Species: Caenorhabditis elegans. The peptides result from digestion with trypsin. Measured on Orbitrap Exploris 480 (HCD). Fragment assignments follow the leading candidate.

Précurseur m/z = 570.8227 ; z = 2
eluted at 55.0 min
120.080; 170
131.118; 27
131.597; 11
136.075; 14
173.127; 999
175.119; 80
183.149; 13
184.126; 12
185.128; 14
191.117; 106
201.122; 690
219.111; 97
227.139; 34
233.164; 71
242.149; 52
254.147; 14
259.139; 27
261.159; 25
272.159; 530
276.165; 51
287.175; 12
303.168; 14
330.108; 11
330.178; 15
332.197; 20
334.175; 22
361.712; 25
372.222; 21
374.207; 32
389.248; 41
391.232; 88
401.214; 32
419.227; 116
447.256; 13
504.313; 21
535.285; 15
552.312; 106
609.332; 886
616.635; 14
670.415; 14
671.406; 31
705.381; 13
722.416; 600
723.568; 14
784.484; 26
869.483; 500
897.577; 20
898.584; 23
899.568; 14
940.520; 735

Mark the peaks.
175.12 → y1
276.17 → y2
389.25 → y3
552.31 → y4
609.33 → y5
722.42 → y6
361.71 → y6^2
869.48 → y7
940.52 → y8
201.12 → b2
272.16 → b3
419.23 → b4
259.14 → y2-17
372.22 → y3-17
535.29 → y4-17
254.15 → b3-18
401.21 → b4-18
173.13 → a2
391.23 → a4
185.13 → int LA
191.12 → int AF-28
219.11 → int AF
233.16 → int FI-28
261.16 → int FI
332.20 → int LAF
334.18 → int IGY
447.26 → int IGYL
120.08 → imm. F
136.08 → imm. Y

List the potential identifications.
SLAFIGYLTR (confident, 99%)

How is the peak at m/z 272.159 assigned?
Ion: b3. m/z: 272.159. Corresponds to the first 3 residues (SLA), charge 1+.

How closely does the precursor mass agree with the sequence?
Calc. m/z 570.8242, error -2.7 ppm.

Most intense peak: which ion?
Assignment for m/z 173.127: a2, i.e. the first 2 residues (SL), charge 1+, minus CO.

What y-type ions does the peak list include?
y1, y2, y3, y4, y5, y6, y7 and y8.